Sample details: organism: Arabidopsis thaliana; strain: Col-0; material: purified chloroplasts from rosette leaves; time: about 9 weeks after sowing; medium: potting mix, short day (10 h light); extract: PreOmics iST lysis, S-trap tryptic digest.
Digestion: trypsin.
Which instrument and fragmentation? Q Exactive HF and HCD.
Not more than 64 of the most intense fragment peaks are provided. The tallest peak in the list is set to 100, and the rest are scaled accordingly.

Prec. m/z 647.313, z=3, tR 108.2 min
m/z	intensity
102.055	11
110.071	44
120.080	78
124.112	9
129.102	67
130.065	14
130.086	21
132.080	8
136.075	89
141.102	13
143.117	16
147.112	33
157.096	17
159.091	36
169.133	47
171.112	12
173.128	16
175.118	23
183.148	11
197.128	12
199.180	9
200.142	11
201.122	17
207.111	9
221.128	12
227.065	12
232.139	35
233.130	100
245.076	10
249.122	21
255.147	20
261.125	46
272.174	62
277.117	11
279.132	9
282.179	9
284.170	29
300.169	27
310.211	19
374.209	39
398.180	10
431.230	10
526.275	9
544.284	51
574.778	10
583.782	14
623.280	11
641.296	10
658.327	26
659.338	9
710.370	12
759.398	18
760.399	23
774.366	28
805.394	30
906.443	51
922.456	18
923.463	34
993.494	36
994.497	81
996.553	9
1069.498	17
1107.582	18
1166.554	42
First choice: M[Oxidation]LLGVEDPYTFNPYHK
Posterior probability: 99%
Calculated mass: 1938.9186 Da
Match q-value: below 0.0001
Observed mass: 1938.917 Da
Annotated peaks: y1 (147.112), y2 (284.170), y4 (544.284), y5 (658.327), y6 (805.394), y7 (906.443), y8 (1069.498), y9 (1166.554), y9 2+ (583.782), y10 2+ (641.296), b2 (261.125), b3 (374.209), b4 (431.230), b6 (659.338), b7 (774.366), y1-H2O (129.102), y1-NH3 (130.086), y4-H2O (526.275), y9-H2O 2+ (574.778), b2-CH4SO (197.128), b3-CH4SO (310.211), b7-CH4SO (710.370), a2 (233.130), internal LG-CO (143.117), internal GV (157.096), internal LG (171.112), internal TF-CO (221.128), internal ED-H2O (227.065), internal ED (245.076), internal TF (249.122), internal PYH (398.180), internal PYTFN (623.280), Imm-E (102.055), Imm-H (110.071), Imm-F (120.080), Imm-Y (136.075)